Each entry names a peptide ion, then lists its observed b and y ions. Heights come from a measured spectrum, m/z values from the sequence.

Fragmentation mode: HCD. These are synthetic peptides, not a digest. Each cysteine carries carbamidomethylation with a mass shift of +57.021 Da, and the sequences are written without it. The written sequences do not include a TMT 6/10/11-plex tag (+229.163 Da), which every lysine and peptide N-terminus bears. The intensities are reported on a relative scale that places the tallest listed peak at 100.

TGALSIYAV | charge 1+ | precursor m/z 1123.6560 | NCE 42
189.123 [1%] <y2>
331.218 [22%] <b1>
388.239 [49%] <b2>
459.276 [100%] <b3>
572.361 [56%] <b4>
659.393 [49%] <b5>
772.477 [5%] <b6>
935.540 [1%] <b7>

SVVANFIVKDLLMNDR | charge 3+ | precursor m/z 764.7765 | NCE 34
175.119 [88%] <y1>
317.202 [25%] <b1>
416.271 [25%] <b2>
515.339 [25%] <b3>
700.419 [25%] <b5>
708.953 [25%] <b9 2+>
761.397 [38%] <y6>
766.466 [100%] <b10 2+>
823.008 [25%] <b11 2+>
847.488 [12%] <b6>
879.550 [12%] <b12 2+>
1059.605 [50%] <b15 2+>

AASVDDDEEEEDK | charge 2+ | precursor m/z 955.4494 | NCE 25
301.207 [22%] <b1>
372.244 [21%] <b2>
376.276 [100%] <y1>
459.276 [16%] <b3>
491.303 [19%] <y2>
558.345 [23%] <b4>
620.345 [13%] <y3>
673.372 [54%] <b5>
749.388 [15%] <y4>
788.399 [48%] <b6>
878.430 [13%] <y5>
903.426 [48%] <b7>
1007.473 [45%] <y6>
1032.468 [11%] <b8>
1122.500 [46%] <y7>
1161.511 [10%] <b9>
1237.527 [48%] <y8>
1290.553 [9%] <b10>
1352.554 [21%] <y9>
1419.596 [14%] <b11>
1451.622 [7%] <y10>
1534.623 [68%] <b12>
1609.691 [19%] <y12>

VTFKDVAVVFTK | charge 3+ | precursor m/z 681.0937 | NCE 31
329.239 [15%] <b1>
376.276 [15%] <y1>
430.286 [4%] <b2>
467.810 [7%] <b4 2+>
477.323 [25%] <y2>
525.323 [100%] <b5 2+>
574.858 [51%] <b6 2+>
577.355 [2%] <b3>
610.376 [67%] <b7 2+>
624.392 [54%] <y3>
659.910 [93%] <b8 2+>
709.445 [71%] <b9 2+>
723.460 [45%] <y4>
732.963 [3%] <y9 2+>
782.979 [21%] <b10 2+>
806.497 [7%] <y10 2+>
822.529 [24%] <y5>
833.503 [10%] <b11 2+>
857.021 [31%] <y11 2+>
893.566 [27%] <y6>
992.634 [34%] <y7>
1049.640 [2%] <b5>
1107.661 [5%] <y8>
1219.745 [2%] <b7>
1318.813 [4%] <b8>
1417.882 [3%] <b9>